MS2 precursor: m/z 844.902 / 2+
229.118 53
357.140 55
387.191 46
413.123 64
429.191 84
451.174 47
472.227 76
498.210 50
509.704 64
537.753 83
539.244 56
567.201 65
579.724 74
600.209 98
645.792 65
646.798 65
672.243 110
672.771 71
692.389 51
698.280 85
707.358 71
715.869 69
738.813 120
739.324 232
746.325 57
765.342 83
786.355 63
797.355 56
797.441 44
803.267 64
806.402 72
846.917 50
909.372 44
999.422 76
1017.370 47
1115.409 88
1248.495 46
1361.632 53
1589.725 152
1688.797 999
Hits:
* VLDAESMHDC[Carbamidomethyl]VSVVK - very high
Modifications: carbamidomethylation on C10 | Molecular formula: C70H117N19O25S2 | Monoisotopic mass: 1687.7909 Da | Explained intensity: 27% | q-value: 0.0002 | Protein's organism: Mus musculus
Ion assignments:
806.40 → y(7)
472.23 → y(8)^2+
537.75 → y(9)^2+
645.79 → y(11)^2+
1361.63 → y(12)
738.81 → y(13)^2+
1589.73 → y(14)
746.33 → b(7)
579.72 → b(10)^2+
672.77 → b(12)^2+
786.36 → y(14)-H2O^2+
413.12 → int HDC[Carbamidomethyl]
429.19 → int LDAE

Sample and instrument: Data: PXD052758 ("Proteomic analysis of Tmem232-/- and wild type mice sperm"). The sample was prepared from Mus musculus. Experimental condition: material: sperm from caudal epididymis; time: 8 weeks old; multiplexed genotypes: Tmem232 knockout and wild type. Peptides were generated by digestion with trypsin. Data were collected on timsTOF Pro. Charge deconvolution was applied to those fragments whose charge was readable.